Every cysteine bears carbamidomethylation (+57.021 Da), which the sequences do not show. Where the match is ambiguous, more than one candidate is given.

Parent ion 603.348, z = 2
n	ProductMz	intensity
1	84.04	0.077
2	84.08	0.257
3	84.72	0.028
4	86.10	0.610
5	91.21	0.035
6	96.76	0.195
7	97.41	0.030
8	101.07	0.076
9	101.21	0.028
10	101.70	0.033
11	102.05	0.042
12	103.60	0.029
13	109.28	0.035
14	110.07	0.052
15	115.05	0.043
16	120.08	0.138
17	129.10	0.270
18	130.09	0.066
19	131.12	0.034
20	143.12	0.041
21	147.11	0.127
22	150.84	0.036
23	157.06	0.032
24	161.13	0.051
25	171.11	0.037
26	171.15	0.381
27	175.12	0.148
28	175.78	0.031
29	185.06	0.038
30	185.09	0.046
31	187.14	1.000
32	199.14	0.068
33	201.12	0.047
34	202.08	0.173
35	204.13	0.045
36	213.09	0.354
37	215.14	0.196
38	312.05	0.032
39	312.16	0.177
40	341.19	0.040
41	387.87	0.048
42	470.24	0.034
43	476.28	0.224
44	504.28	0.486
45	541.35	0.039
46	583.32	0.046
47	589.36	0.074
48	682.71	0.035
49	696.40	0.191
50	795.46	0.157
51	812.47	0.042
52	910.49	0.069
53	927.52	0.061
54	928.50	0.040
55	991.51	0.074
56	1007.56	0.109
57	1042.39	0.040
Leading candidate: VVPDVLLEHGK (prob. 99%)
Chemical formula: C55H92N14O16 | Calculated monoisotopic mass: 1204.6816 Da | Intensity explained: 48% | Protein: Citrate synthase (TRIADDRAFT_54073, B3RR13) | Location: 400-410 | Order not shown by the fragments: none
Annotation: imm. L/I at 86.10; y9²⁺ at 504.28; a2 at 171.15; y1-H2O at 129.10; imm. K-NH3 at 84.08; y6 at 696.40; internal VPD at 312.16; y7 at 795.46; y1 at 147.11; y9 at 1007.56; imm. E-H2O at 84.04; y8 at 910.49; b2 at 199.14; y1-NH3 at 130.09; imm. H at 110.07; y5 at 583.32; y2 at 204.13; imm. E at 102.05; y3 at 341.19; y4 at 470.24

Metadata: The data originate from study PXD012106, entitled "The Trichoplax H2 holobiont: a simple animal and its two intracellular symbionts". Sample organism: Trichoplax sp. H2. Experimental condition: material: whole animals. Proteolysis: trypsin. Instrument and fragmentation method: Q Exactive, HCD.